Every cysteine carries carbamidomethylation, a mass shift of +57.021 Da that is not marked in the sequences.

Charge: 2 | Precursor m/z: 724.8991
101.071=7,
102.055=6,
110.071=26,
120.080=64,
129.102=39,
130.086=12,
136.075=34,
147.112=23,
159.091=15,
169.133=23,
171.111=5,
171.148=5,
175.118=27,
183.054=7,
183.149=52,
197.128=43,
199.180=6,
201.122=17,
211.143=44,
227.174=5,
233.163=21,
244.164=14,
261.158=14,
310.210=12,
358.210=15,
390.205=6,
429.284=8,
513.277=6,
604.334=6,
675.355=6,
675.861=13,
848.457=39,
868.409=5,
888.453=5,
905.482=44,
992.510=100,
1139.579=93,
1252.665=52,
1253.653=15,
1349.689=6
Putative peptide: VPLFSGPFTLSQR
Probability correct: 0.99
Runners-up: none
Molecular formula: C68H105N17O18; Precursor mass error: +0.9 ppm; Matched intensity: 74%; Cleavages seen: 9 of 12; From protein: DOCK1 (MEDL_5182, A0A8S3Q4U3); Species: Mytilus edulis; Observed mass: 1447.784 Da; Order not fixed by the main ion series: P7-F8, T9-L10, S11-Q12
Annotated peaks:
y9: 992.510
y10: 1139.579
immonium F: 120.080
int. PL-CO: 183.149
y11: 1252.665
int. PL: 211.143
y8: 905.482
b2: 197.128
y7: 848.457
y1: 175.118
a2: 169.133
int. LF-CO: 233.163
int. LS: 201.122
int. PLF: 358.210
int. LF: 261.158
b3: 310.210
immonium Q: 101.071
y5: 604.334
y3: 390.205
y12: 1349.689
y12++: 675.355
y8-NH3: 888.453

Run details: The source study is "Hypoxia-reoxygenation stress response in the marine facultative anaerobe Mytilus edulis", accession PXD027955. The analysed material came from Mytilus edulis. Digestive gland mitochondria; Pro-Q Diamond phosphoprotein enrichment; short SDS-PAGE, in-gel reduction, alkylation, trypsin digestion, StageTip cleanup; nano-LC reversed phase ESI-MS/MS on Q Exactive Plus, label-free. The sample: material: digestive gland mitochondria; extract: phosphoprotein enrichment; treatment: normoxic control. The protein sample was treated with trypsin for digestion.